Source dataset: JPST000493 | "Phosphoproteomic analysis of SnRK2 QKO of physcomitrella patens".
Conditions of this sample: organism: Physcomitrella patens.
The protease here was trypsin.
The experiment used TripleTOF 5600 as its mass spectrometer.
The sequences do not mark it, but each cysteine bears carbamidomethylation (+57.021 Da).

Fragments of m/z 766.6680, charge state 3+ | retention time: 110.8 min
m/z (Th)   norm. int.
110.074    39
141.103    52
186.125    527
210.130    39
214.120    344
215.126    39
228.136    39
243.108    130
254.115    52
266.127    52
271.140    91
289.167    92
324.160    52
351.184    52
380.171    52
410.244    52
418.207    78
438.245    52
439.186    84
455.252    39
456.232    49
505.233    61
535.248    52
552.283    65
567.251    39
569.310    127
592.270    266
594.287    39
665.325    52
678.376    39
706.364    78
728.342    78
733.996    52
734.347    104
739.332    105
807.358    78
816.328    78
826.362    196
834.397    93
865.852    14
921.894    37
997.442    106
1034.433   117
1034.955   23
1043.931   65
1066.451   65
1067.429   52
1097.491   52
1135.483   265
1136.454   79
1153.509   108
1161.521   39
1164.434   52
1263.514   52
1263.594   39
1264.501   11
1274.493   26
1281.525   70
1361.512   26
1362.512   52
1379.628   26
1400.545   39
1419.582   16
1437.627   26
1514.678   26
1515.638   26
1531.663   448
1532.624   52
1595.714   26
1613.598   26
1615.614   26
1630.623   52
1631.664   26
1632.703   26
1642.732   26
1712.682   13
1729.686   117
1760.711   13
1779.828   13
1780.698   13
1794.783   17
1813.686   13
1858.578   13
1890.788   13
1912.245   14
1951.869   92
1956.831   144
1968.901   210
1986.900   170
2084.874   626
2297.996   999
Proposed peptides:
* NVGANIVNHQSS[Phospho]GNSFSSENR (prob. 0.95)
Formula: C89H141N32O38P | Calculated mass: 2296.9822 Da | Precursor mass error: -0.0 ppm | Bonds covered: 14 of 20 | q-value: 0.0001 | Measured neutral mass: 2296.982 Da | Order not shown by the fragments: N1-V2, N8-S11, G13-N14, N20-R21
Ions assigned:
- 289.167: y2
- 418.207: y3
- 505.233: y4
- 592.270: y5
- 739.332: y6
- 826.362: y7
- 997.442: y9
- 1164.434: y10
- 1630.623: y14
- 1729.686: y15
- 921.894: y16^2
- 1956.831: y17
- 2084.874: y19
- 214.120: b2
- 271.140: b3
- 569.310: b6
- 1066.451: y10-H3PO4
- 1153.509: y11-H3PO4
- 1281.525: y12-H3PO4
- 1361.512: y12-H2O
- 1362.512: y12-NH3
- 1532.624: y14-H3PO4
- 1613.598: y14-NH3
- 1712.682: y15-NH3
- 1986.900: y19-H3PO4
- 1034.433: y19-NH3^2
- 254.115: b3-NH3
- 324.160: b4-H2O
- 439.186: b5-NH3
- 552.283: b6-NH3
- 186.125: a2
- 733.996: prec-H3PO4^3
- 2297.996: prec
- 228.136: NI internal
- 243.108: GAN internal
- 266.127: HQ internal
- 380.171: NHQ internal
- 110.074: immonium H